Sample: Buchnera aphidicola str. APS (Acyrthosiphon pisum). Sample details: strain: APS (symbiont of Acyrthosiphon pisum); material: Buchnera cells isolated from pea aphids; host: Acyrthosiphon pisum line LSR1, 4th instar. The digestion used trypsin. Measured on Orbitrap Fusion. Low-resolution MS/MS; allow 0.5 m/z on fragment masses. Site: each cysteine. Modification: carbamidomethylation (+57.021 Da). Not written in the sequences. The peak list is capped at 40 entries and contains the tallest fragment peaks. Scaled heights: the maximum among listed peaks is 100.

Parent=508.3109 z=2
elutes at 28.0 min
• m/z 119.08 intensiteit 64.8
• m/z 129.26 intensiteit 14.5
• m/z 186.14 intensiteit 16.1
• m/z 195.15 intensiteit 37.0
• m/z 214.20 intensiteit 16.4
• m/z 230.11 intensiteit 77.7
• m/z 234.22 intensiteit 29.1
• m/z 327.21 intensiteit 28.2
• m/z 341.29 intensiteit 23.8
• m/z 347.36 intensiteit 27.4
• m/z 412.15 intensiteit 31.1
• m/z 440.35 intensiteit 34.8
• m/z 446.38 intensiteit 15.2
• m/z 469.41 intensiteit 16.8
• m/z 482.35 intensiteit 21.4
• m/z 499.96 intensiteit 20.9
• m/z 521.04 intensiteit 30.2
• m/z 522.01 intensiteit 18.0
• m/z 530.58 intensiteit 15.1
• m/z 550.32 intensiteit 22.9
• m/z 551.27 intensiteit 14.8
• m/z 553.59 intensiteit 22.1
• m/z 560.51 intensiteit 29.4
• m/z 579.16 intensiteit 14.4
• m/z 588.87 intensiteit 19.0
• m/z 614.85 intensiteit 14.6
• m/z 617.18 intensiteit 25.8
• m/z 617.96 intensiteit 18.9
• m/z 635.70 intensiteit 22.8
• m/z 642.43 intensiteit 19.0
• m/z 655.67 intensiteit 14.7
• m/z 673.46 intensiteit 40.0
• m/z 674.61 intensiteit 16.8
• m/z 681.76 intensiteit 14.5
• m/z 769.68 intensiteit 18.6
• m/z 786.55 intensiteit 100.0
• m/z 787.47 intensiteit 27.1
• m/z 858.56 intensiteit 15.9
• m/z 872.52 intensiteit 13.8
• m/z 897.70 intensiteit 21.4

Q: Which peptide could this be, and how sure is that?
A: TQLINVISK (confident)

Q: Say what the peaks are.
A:
- b2, 230.11
- y2, 234.22
- y3, 347.36
- y4, 446.38
- y5, 560.51
- y6, 673.46
- y6 13C, 674.61
- y7, 786.55
- y7 13C, 787.47